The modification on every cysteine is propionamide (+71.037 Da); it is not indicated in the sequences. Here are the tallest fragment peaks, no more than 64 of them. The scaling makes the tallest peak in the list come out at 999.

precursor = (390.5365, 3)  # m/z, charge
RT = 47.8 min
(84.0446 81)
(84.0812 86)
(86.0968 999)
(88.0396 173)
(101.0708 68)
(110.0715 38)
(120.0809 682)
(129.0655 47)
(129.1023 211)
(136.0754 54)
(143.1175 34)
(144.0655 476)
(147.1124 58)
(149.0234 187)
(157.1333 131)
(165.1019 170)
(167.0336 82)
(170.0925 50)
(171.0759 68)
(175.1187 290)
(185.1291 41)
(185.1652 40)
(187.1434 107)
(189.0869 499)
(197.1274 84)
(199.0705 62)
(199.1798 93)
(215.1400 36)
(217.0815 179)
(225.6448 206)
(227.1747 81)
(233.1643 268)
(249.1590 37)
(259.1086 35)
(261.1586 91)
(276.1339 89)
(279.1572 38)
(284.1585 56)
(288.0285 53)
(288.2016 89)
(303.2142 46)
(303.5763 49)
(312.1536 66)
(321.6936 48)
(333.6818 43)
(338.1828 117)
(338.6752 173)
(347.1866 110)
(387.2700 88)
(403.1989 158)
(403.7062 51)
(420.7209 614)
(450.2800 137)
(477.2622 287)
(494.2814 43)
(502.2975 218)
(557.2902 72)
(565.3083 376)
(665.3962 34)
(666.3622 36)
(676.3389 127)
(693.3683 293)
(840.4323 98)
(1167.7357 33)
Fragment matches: 175.12 = y1 +R, 303.21 = y2 +K, 450.28 = y3 +F, 225.64 = y3^2, 565.31 = y4 +D, 693.37 = y5 +Q, 347.19 = y5^2, 840.43 = y6 +F, 420.72 = y6^2, 477.26 = y7^2 +L, 217.08 = b2 +DT, 676.34 = y5-17, 338.18 = y5-18^2, 338.68 = y5-17^2, 199.07 = b2-18, 312.15 = b3-18, 88.04 = a1, 189.09 = a2, 187.14 = int TL-28, 197.13 = int TL-18, 215.14 = int TL, 233.16 = int LF-28, 261.16 = int LF, 276.13 = int FQ, 84.04 = imm(Q-17), 84.08 = imm(K-17), 86.10 = imm(L/I), 101.07 = imm(Q), 120.08 = imm(F)
Possible identities:
1. DTLFQDFKR (confidence 99%)
Elemental formula: C53H80N14O16
Matched intensity: 68%
Backbone bonds with an ion: 7 of 8
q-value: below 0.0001
Organism: Bos taurus
Stretches of unproven order: D1-T2

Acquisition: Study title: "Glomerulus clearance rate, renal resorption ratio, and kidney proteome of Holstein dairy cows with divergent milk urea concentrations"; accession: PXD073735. Organism: Bos taurus. Sample conditions: strain: German Holstein; material: kidney cortex and medulla; medium: total mixed ration, 15% crude protein. Proteolysis: trypsin. Instrument of acquisition: Q Exactive HF.